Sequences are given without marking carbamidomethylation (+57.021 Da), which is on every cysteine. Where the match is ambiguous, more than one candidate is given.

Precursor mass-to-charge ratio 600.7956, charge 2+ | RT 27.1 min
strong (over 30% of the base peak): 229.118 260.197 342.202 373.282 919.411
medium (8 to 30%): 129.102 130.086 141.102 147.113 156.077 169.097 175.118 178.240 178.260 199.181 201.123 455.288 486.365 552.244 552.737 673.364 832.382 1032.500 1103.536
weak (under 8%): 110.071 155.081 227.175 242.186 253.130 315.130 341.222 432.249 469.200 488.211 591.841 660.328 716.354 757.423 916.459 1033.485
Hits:
1) PAISGDEENIR - high, 99%
Formula: C49H81N15O20
Calculated mass: 1199.5782 Da
Error: -1.3 ppm
Bond coverage: 6 of 10
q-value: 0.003
Protein match: Glycosyltransferase subfamily 4-like N-terminal domain-containing protein (Moth_0664, Q2RKP9)
Observed mass: 1199.577 Da
Stretches of unproven order: G5-D6, E7-I10
Annotated peaks: 175.118 y1, 660.328 y5, 832.382 y7, 919.411 y8, 1032.500 y9, 1103.536 y10, 169.097 b2, 141.102 a2

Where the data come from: The sample is from Moorella thermoacetica ATCC 39073. Experimental condition: strain: ATCC 39073. enzyme=trypsin. Measured on Orbitrap Fusion Lumos (HCD).